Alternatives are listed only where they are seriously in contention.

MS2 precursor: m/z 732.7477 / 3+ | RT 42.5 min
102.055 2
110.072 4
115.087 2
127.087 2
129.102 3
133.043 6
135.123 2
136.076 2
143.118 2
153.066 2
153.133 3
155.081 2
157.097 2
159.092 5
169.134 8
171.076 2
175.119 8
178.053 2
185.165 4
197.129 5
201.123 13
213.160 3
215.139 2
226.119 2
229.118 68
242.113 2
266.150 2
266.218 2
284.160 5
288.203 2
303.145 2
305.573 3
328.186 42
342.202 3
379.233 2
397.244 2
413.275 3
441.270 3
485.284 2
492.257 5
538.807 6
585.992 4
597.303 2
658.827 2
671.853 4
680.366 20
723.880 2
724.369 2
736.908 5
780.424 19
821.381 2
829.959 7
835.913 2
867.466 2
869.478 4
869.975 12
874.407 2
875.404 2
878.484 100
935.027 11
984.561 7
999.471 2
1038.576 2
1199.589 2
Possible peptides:
* VEVLPVSLPGEHGQRLPVNR - 0.99
Mods: none
Intensity explained: 82%
Backbone bonds with an ion: 10 of 19
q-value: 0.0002
Source protein: Fibronectin (Fn1, P11276)
Location: 938-957
Order not fixed by the main ion series: V1-E2, P9-E11, H12-L16, P17-N19
Fragment matches: imm. E = 102.06, imm. H = 110.07, internal PG-CO = 127.09, internal PG = 155.08, internal PV-CO = 169.13, y1 = 175.12, internal VL-CO = 185.17, internal PV = 197.13, a2 = 201.12, internal VL = 213.16, b2 = 229.12, internal PVS-H2O = 266.15, internal PVS = 284.16, b3 = 328.19, internal EVL = 342.20, internal LPVS = 397.24, a4 = 413.28, b4 = 441.27, y4 = 485.28, y9^2 = 538.81, y12-NH3^2 = 671.85, y12^2 = 680.37, y13^2 = 736.91, y14^2 = 780.42, y15^2 = 829.96, y16-H2O^2 = 869.48, y16-NH3^2 = 869.98, y16^2 = 878.48, y17^2 = 935.03, y18^2 = 984.56

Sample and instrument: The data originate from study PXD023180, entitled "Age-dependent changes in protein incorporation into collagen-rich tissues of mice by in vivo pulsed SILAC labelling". Taxonomy: Mus musculus. Sample conditions: treatment: pulsed SILAC heavy lysine diet. Protease: trypsin. For these spectra the fragmentation method was HCD.